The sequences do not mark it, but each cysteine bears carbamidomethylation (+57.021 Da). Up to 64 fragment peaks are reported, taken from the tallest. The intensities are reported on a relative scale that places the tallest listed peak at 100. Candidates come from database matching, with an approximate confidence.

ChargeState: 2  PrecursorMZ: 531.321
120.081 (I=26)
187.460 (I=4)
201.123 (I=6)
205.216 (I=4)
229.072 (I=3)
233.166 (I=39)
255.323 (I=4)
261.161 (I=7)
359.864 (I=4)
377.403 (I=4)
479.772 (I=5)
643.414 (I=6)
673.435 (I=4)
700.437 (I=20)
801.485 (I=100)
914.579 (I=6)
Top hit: FLTGLELLR
Reliability: near certain
Other possibilities: none
Formula: C50H84N12O13; Calculated mass: 1060.6281 Da; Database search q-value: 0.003; Neutral mass: 1060.627 Da
Assignments:
120.081 (I=26) imm F
187.460 (I=4) unknown
201.123 (I=6) unknown
205.216 (I=4) unknown
229.072 (I=3) unknown
233.166 (I=39) a2+
255.323 (I=4) unknown
261.161 (I=7) b2+
359.864 (I=4) unknown
377.403 (I=4) unknown
479.772 (I=5) unknown
643.414 (I=6) y5+
673.435 (I=4) unknown
700.437 (I=20) y6+
801.485 (I=100) y7+
914.579 (I=6) unknown

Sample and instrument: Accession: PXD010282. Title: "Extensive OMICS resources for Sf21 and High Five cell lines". Species in the dataset: Spodoptera frugiperda and Trichoplusia ni. Conditions of this sample: strain: High Five; material: cells; extract: tryptic peptides, high pH reversed-phase prefractionated; method: MaxQuant Andromeda peak list, HCD FTMS. The enzyme used for digestion was trypsin. Where isotope peaks gave a fragment's charge, it was converted to its singly charged m/z.